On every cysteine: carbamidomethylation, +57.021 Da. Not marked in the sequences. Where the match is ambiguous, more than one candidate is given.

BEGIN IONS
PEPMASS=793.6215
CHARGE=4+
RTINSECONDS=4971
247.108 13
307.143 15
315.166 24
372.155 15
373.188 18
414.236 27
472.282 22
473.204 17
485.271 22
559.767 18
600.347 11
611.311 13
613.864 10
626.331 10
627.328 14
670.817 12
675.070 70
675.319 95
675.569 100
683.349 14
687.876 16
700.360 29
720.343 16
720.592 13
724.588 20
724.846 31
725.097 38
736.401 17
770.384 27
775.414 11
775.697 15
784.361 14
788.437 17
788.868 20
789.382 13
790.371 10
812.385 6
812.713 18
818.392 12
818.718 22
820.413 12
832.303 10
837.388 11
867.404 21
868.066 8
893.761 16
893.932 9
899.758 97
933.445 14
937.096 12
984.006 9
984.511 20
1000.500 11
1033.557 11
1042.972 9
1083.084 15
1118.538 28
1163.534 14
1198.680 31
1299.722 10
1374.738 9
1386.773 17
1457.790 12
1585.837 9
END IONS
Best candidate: QFPTPFQLQ[Deamidated]CHIESTHTPHEFSTICK, fair; alternatively QFPTPFQ[Deamidated]LQCHIESTHTPHEFSTICK, speculative; alternatively Q[Deamidated]FPTPFQLQCHIESTHTPHEFSTICK, speculative
The peaks do not settle the modification site.
Protein's organism: Homo sapiens; Precursor neutral mass: 3170.457 Da
Annotated peaks under the best match: 307.143 y2, 373.188 b3, 559.767 y9(2+), 720.343 y12-18(2+), 724.846 y24(4+), 725.097 y24(4+) iso1, 818.718 y20(3+), 837.388 y14(2+), 867.404 y7-17, 893.932 y15(2+), 1118.538 y9, 1163.534 y19(2+)

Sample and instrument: This sample is of Homo sapiens origin. Sample details: strain: U2OS; treatment: hydroxyurea; time: 24 h; extract: His10-SUMO-2 conjugate purification (denaturing). Proteins were digested with trypsin. Fragmentation was carried out by HCD.